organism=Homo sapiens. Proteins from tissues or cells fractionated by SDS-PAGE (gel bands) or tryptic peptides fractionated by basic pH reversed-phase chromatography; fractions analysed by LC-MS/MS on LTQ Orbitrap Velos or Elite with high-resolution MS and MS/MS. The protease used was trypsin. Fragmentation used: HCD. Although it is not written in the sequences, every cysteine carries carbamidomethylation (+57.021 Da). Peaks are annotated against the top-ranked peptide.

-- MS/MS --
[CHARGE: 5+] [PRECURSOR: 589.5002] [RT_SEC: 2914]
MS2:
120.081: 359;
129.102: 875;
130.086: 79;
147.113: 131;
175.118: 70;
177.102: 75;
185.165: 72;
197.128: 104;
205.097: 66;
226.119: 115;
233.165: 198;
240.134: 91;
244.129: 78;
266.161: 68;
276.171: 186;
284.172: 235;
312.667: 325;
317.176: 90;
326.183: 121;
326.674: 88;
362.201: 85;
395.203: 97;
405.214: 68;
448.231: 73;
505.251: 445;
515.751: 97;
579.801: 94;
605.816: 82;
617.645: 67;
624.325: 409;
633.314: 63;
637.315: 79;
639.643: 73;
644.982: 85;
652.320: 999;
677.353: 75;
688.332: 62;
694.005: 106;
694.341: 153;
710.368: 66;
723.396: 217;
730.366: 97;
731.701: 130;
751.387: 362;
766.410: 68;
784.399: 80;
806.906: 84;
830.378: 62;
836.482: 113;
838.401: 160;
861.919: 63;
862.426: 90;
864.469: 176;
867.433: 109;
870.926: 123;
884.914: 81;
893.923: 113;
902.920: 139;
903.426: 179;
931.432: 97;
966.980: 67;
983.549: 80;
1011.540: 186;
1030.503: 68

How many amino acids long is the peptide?
25 residues in total.

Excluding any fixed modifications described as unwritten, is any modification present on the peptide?
Yes; oxidation on M19.

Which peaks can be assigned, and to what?
y(1) +K = 147.113; y(2) +H = 284.172; y(6) = 784.399; y(7) +M[+15.9949] = 931.432; y(8) +V = 1030.503; y(8)²⁺ = 515.751; y(9)²⁺ +K = 579.801; y(10)²⁺ +D = 637.315; y(12)²⁺ +SV = 730.366; y(14)²⁺ +SE = 838.401; y(15)²⁺ +E = 902.920; y(16)²⁺ +K = 966.980; y(16)³⁺ = 644.982; y(17)³⁺ +F = 694.005; y(18)³⁺ +L = 731.701; b(4) = 448.231; b(5) +G = 505.251; b(6) +F = 652.320; b(7) +V = 751.387; b(8) +L = 864.469; b(9) +F = 1011.540; y(1)-H2O = 129.102; y(1)-NH3 = 130.086; y(2)-H2O = 266.161; y(3)-H2O = 395.203; y(5)-H2O²⁺ = 326.183; y(5)-NH3²⁺ = 326.674; y(7)-CH4SO = 867.433; y(15)-CH4SO²⁺ = 870.926; y(15)-H2O²⁺ = 893.923; a(6) = 624.325; a(7) = 723.396; a(8) = 836.482; a(9) = 983.549; internal-GF-CO = 177.102; internal-GF = 205.097; internal-DK = 244.129; internal-FK = 276.171; internal-FKE = 405.214; Imm-F = 120.081; y(17)³⁺ iso1 = 694.341; y(15)²⁺ iso1 = 903.426

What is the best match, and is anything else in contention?
  SRGFGFVLFKESESVDKVM[+15.9949]DQKEHK [confident, 99%]

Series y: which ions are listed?
y1, y2, y6, y7, y8, y9, y10, y12, y14, y15, y16, y17 and y18.

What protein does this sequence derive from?
Heterogeneous nuclear ribonucleoprotein D0 (HNRNPD, Q14103), residues 137 to 161.